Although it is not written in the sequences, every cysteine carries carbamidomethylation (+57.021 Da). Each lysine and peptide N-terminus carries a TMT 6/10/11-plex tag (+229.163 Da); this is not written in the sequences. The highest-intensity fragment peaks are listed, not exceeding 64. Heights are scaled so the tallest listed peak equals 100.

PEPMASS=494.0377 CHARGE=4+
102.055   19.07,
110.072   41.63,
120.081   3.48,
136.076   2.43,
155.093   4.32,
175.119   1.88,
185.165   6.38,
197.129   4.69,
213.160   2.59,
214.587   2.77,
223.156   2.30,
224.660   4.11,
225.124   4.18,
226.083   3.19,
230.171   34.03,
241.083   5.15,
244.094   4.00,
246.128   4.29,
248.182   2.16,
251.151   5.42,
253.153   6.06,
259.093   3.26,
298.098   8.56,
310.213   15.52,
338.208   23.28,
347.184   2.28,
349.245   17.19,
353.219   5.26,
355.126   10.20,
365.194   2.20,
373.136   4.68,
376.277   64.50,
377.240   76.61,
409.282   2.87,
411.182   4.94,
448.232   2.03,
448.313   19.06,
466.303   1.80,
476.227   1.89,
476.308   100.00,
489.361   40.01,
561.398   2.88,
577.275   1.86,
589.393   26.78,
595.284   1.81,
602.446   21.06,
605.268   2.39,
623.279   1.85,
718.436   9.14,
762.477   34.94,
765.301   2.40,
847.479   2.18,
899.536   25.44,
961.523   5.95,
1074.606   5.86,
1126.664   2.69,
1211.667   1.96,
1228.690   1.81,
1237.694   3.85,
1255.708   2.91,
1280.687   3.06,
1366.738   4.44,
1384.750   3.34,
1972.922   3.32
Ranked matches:
  FVIEENLHCIIK (very strong, 99%)
Formula: C85[13C]8H151N19[15N]2O23S; Theoretical neutral mass: 1972.1221 Da; Error: -0.2 ppm; Matched intensity: 88%; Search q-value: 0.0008; Protein: Nuclear cap-binding protein subunit 1 (NCBP1, Q09161); Taxon: Homo sapiens; Order taken from the database: none
Identified fragments:
ion	m/z
y1 +K	376.277
y2 +I	489.361
y3 +I	602.446
y4 +C	762.477
y5 +H	899.536
y6+++ +L	338.208
y7 +N	1126.664
y8 +E	1255.708
y9 +E	1384.750
b1 +F	377.240
b2 +V	476.308
b3 +I	589.393
b4 +E	718.436
b5 +E	847.479
b6 +N	961.523
b7 +L	1074.606
b8 +H	1211.667
y8-H2O	1237.694
y9-H2O	1366.738
a1	349.245
a2	448.313
a3	561.398
internal VI-CO	185.165
internal VI	213.160
internal LH-CO	223.156
internal EN-H2O	226.083
internal EE-H2O	241.083
internal EN	244.094
internal LH	251.151
internal EE	259.093
internal HC	298.098
internal EEN-H2O	355.126
internal NLH	365.194
internal EEN	373.136
internal LHC	411.182
Imm-E	102.055
Imm-H	110.072
Imm-F	120.081
whole tag	230.171

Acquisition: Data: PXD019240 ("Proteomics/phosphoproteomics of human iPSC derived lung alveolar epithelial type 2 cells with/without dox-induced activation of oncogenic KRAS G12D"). Sample origin: Homo sapiens. The protease used was trypsin. Mass spectrometer used: Q Exactive HF-X. These are deconvoluted peaks, so an ion of higher charge, the precursor included, can appear at its 1+ m/z.